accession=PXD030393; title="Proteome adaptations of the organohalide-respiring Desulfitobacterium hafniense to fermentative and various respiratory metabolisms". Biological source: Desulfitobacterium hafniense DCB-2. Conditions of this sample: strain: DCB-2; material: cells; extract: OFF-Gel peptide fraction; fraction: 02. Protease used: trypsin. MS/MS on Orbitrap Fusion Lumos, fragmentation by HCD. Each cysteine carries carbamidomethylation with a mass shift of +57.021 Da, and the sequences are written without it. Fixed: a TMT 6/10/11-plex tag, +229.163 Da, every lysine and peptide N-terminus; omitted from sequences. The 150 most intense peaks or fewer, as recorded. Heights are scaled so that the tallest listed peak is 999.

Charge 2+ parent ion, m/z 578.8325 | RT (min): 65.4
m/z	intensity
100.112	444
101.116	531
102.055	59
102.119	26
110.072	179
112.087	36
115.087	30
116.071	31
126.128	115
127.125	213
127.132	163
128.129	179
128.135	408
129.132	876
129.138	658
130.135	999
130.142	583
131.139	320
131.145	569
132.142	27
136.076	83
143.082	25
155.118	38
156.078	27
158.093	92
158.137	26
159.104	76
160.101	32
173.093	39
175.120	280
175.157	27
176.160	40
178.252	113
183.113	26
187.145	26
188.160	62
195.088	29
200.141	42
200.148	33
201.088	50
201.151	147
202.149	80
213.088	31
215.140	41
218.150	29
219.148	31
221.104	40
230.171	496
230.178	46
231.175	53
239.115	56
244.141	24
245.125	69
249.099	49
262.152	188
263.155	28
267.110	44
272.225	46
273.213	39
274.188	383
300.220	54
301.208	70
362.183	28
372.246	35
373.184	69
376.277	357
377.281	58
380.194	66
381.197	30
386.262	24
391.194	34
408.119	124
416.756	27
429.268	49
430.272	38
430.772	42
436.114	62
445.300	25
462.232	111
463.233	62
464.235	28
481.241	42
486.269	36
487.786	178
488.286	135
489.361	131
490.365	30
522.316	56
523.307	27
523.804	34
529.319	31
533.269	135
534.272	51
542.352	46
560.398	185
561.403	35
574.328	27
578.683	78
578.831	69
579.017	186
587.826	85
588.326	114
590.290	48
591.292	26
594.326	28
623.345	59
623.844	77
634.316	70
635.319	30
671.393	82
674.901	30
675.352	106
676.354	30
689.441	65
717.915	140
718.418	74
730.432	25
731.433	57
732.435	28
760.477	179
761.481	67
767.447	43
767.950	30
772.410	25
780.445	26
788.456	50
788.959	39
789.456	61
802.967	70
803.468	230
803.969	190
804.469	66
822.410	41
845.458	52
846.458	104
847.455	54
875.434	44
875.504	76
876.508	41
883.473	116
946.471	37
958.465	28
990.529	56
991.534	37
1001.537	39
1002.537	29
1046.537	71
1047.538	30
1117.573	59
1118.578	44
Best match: AAGLEPDVR (85%)
Modifications: only the fixed ones; Formula: C47[13C]4H86N13[15N]O16; Precursor mass error: +4.6 ppm; From protein: Cobyric acid synthase (cobQ, B8G242); Species: Desulfitobacterium hafniense; Peptide ends: one end was not made by the enzyme; Stretches of unproven order: P6-D7
Marked peaks:
- y1, 175.120
- y2, 274.188
- y4, 486.269
- b1, 301.208
- b2, 372.246
- b3, 429.268
- b4, 542.352
- b5, 671.393
- b7, 883.473
- y1-17, 158.093
- a1, 273.213
- prec^2, 578.831
- Imm-E, 102.055
- Imm-R-17, 112.087
- intact tag, 230.171
- reporter ion, 126.128
- reporter ion, 127.125
- reporter ion, 127.132
- reporter ion, 128.129
- reporter ion, 128.135
- reporter ion, 129.132
- reporter ion, 129.138
- reporter ion, 130.135
- reporter ion, 130.142
- reporter ion, 131.139
- reporter ion, 131.145
- reporter ion 13C, 132.142
- intact tag 13C, 231.175